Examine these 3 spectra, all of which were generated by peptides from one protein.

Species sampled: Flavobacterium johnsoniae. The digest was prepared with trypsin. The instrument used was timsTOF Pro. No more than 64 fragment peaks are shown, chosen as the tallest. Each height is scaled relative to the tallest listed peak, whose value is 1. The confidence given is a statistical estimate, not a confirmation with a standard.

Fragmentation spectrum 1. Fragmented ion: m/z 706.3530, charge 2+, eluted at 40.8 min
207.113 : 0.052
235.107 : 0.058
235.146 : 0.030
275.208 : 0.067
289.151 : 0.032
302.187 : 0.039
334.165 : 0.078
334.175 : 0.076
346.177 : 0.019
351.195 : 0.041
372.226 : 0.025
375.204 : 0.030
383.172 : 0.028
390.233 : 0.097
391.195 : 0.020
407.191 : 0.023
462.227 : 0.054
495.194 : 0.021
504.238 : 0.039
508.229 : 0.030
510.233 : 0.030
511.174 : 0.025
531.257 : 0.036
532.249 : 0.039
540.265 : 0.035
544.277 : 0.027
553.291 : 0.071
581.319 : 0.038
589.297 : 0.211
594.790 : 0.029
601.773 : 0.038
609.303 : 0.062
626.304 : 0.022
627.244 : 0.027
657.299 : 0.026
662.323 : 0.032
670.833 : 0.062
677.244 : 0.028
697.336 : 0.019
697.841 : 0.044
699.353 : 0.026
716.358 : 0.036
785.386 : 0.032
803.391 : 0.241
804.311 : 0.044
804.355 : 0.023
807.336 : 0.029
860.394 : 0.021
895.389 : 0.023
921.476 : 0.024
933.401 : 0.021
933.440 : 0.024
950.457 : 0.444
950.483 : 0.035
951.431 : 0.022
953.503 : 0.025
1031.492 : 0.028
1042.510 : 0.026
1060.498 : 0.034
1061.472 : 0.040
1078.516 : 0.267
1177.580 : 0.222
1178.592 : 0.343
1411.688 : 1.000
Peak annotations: a2 at 207.113, b2 at 235.107, y2 at 275.208, b3 at 334.175, y3-H2O at 372.226, internal VQF at 375.204, y3 at 390.233, internal YVQ at 391.195, internal YDK at 407.191, b4 at 462.227, y4 at 553.291, y9^2 at 589.297, b5 at 609.303, y10^2 at 670.833, precursor-H2O^2 at 697.336, y5 at 716.358, y6-H2O at 785.386, y6 at 803.391, y7-NH3 at 933.440, y7 at 950.457, y8-H2O at 1060.498, y8 at 1078.516, y9 at 1177.580, precursor at 1411.688
Candidate sequences:
  AYVQFSYYDKK, probability 0.99

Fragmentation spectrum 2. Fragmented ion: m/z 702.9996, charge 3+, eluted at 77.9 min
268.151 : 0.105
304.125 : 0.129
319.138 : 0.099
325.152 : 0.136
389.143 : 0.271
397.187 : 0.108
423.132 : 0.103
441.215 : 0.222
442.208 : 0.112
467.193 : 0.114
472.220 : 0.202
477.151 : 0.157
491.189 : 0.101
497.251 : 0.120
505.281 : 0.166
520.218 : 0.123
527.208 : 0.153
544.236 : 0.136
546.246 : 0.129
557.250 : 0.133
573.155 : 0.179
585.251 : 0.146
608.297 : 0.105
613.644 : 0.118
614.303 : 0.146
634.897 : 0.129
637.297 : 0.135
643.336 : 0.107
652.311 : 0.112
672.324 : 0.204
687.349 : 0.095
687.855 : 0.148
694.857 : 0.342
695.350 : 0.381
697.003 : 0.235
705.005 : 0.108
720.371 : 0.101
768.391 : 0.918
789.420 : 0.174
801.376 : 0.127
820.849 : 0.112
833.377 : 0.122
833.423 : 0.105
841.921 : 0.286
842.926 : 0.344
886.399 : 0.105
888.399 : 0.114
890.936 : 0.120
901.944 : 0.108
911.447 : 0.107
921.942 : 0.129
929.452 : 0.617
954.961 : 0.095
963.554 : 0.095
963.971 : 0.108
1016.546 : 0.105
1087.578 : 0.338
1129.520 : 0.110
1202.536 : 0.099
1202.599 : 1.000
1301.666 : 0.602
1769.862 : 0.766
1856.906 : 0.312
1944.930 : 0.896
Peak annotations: y4 at 505.281, y12^2 at 694.857, precursor-H2O^3 at 697.003, y13^2 at 768.391, y6 at 789.420, y14-NH3^2 at 833.423, y14^2 at 841.921, y17-NH3^2 at 963.971, y8 at 1016.546, y9 at 1087.578, y10 at 1202.599, y11 at 1301.666, y15 at 1769.862, y16 at 1856.906
Candidate sequences:
  YSSSFFSVN[Deamidated]ANLFHMNLK, probability 0.99

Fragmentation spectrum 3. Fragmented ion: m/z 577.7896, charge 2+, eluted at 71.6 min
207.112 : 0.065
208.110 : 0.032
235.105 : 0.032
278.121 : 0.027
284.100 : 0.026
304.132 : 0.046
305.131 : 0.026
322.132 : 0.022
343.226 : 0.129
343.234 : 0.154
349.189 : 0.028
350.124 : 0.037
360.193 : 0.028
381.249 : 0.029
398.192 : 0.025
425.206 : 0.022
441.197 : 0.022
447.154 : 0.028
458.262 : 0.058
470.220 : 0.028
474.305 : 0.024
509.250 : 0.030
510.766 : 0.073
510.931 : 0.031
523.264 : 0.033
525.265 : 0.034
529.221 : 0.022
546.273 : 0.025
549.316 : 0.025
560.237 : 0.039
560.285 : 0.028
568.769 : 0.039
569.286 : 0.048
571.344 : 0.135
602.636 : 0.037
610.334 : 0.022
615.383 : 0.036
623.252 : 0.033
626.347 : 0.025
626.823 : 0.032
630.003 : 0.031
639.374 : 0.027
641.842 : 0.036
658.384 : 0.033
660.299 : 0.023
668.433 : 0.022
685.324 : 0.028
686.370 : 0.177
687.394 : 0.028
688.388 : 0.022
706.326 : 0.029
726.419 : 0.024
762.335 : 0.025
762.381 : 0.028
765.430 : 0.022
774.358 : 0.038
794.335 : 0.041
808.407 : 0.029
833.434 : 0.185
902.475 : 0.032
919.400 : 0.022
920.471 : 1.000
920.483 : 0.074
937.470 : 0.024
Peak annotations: a2 at 207.112, b2 at 235.105, b3-H2O at 304.132, y3 at 343.234, internal DLDP at 441.197, y4 at 458.262, y9-H2O^2 at 525.265, y5 at 571.344, y6 at 686.370, b7-H2O at 794.335, y7 at 833.434, y8 at 920.471
Candidate sequences:
  SFSFDLDPVK, probability 0.99

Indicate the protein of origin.
Outer membrane receptor proteins, mostly Fe transport (SAMN05444388_101690, A0A1M5H4G5).

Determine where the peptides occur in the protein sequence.
SFSFDLDPVK (484-493), YSSSFFSVNANLFHMNLK (685-702), AYVQFSYYDKK (793-803).

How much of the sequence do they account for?
They account for 39 of the protein's 879 residues (4%).